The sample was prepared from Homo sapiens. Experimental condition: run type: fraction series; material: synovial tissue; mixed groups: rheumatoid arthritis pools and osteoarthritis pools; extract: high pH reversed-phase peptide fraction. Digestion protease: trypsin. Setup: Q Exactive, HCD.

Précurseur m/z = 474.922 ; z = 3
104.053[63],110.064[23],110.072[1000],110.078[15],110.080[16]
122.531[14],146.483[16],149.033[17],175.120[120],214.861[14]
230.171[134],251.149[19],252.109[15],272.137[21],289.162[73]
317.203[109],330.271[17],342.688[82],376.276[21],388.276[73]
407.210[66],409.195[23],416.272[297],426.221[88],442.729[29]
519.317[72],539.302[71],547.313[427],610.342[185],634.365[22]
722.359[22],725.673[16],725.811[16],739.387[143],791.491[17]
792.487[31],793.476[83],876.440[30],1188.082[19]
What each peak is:
m/z 175.120: y1 +R
m/z 289.162: y2 +N
m/z 426.221: y3 +H
m/z 539.302: y4 +L
m/z 610.342: y5 +A
m/z 739.387: y6 +E
m/z 876.440: y7 +H
m/z 317.203: b1 +(tmt)-S
m/z 416.272: b2 +V
m/z 547.313: b3 +M
m/z 342.688: b4^2 +H
m/z 407.210: b5^2 +E
m/z 442.729: b6^2 +A
m/z 272.137: y2-NH3
m/z 409.195: y3-NH3
m/z 722.359: y6-NH3
m/z 388.276: a2
m/z 519.317: a3
m/z 251.149: int. LH
m/z 252.109: int. HN
m/z 104.053: immonium M
m/z 110.072: immonium H
m/z 230.171: whole tag
Sequence: (tmt)-SVMHEALHNR
ID confidence: high
PTMs: a TMT 6/10/11-plex tag on the N-terminus
Elemental formula: C57[13C]4H100N19[15N]O17S
Bonds covered: 9 of 9
From protein: Immunoglobulin heavy constant gamma 3 (IGHG3, P01860)
Organism: Homo sapiens
Neutral mass: 1421.744 Da
Specificity: one end was not made by the enzyme
Order not shown by the fragments: none